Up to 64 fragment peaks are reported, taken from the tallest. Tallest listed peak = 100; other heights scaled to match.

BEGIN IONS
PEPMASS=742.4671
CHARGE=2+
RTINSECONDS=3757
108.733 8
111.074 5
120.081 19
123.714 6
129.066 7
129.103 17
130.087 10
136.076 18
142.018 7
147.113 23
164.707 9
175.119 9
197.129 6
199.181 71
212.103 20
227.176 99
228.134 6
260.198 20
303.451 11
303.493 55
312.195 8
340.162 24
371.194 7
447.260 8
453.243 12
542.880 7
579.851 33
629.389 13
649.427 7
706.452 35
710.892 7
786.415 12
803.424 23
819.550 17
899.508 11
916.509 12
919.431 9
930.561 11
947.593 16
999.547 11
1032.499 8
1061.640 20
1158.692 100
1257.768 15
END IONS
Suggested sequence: LIVPNQIGYLILK (confidence 0.99)
Mods: none
Elemental formula: C72H122N16O17
Theoretical neutral mass: 1482.9174 Da
Error: +1.5 ppm
Explained intensity: 69%
Bond coverage: 9 of 12
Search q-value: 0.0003
Protein: Ragulator complex protein LAMTOR4 homolog (Lamtor4, Q9VZL6)
Position in protein: 9-21
Species: Drosophila melanogaster
Neutral mass: 1482.920 Da
Order not shown by the fragments: Y9-I11
Explained peaks: [(129.103, "y1-H2O"), (130.087, "y1-NH3"), (136.076, "imm Y"), (147.113, "y1"), (197.129, "int. VP"), (199.181, "a2"), (212.103, "int. PN"), (227.176, "b2"), (260.198, "y2"), (340.162, "int. PNQ"), (447.260, "int. IGYL"), (579.851, "y10 2+"), (629.389, "y11 2+"), (649.427, "y5"), (706.452, "y6"), (819.550, "y7"), (930.561, "y8-NH3"), (947.593, "y8"), (1061.640, "y9"), (1158.692, "y10"), (1257.768, "y11")]

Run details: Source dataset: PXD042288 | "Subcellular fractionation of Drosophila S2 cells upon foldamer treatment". Organism: Drosophila melanogaster. Experimental condition: material: cultured cells; medium: Schneider's Drosophila medium; time: 48 h. Proteins were digested with trypsin. Instrument and fragmentation method: Q Exactive HF, HCD.